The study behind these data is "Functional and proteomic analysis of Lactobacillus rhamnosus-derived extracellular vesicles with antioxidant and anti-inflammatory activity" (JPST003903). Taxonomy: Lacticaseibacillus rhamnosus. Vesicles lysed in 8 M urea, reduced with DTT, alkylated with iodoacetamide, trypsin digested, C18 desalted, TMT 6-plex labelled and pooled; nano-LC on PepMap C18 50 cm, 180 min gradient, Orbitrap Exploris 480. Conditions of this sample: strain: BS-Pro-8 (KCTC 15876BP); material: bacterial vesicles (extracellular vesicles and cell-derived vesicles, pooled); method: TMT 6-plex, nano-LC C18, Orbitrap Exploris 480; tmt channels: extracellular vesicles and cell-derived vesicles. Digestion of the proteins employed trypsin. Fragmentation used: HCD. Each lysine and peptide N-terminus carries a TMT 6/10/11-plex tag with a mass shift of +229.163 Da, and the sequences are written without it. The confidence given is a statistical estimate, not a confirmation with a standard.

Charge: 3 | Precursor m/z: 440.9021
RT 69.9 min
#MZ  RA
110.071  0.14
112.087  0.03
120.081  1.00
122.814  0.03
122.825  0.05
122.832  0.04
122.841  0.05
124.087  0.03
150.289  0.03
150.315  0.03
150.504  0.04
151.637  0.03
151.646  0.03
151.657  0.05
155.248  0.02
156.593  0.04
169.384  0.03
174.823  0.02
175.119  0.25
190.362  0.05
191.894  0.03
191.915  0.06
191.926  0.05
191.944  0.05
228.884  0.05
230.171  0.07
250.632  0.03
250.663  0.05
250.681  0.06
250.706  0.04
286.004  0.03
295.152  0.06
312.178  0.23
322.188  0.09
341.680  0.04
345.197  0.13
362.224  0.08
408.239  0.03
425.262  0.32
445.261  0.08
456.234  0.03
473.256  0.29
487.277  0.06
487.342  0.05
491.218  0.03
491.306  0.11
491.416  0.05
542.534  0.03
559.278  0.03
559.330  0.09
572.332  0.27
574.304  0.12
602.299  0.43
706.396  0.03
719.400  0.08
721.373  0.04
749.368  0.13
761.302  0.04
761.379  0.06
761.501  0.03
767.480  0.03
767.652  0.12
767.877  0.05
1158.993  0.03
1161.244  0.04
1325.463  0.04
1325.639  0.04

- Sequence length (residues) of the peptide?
  8 residues in total.

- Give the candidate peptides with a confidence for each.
  DQEFFIHR
Posterior probability: 0.99

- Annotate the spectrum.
  175.12 y_1 | 312.18 y_2 | 156.59 y_2(2+) | 425.26 y_3 | 572.33 y_4 | 719.40 y_5 | 345.20 b_1 | 473.26 b_2 | 602.30 b_3 | 749.37 b_4 | 295.15 y_2-NH3 | 408.24 y_3-NH3 | 456.23 b_2-NH3 | 445.26 a_2 | 574.30 a_3 | 721.37 a_4 | 110.07 immonium H | 112.09 immonium R-NH3 | 120.08 immonium F | 230.17 whole tag

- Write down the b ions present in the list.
  b1, b2, b3 and b4.